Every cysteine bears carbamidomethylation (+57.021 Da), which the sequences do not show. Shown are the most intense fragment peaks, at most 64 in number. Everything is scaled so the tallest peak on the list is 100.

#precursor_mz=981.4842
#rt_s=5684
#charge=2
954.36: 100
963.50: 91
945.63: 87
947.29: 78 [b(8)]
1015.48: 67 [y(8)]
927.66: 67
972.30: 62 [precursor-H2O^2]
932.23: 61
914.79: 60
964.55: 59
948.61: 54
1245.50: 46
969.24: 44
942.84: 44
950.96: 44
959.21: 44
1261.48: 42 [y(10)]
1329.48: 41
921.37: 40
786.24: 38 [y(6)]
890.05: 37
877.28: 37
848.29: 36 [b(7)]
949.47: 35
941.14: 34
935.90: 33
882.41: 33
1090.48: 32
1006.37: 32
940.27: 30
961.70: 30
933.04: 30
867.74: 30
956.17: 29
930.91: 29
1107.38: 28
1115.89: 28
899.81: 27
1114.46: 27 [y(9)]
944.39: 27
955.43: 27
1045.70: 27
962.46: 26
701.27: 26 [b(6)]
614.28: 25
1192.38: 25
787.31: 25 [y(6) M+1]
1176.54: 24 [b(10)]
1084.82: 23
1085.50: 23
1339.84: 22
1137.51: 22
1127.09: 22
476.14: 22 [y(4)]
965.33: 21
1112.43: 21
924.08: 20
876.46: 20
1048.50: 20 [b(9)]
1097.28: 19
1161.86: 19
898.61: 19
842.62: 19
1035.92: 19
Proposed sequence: EVMDLIM[+15.9949]VTQYFDTIK
Confidence: 90%
Other contenders: EVM[+15.9949]DLIMVTQYFDTIK (5%)
Mods: oxidation on M7
Chemical formula: C88H140N18O28S2
Theoretical neutral mass: 1960.9526 Da
Intensity explained: 20%
Order taken from the database: E1-I6, Y11-F12, D13-K16

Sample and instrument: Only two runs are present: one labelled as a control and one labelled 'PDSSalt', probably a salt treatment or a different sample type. The digest was prepared with trypsin. Fragmentation = CID. Expect fragment mass errors of up to 0.5 m/z.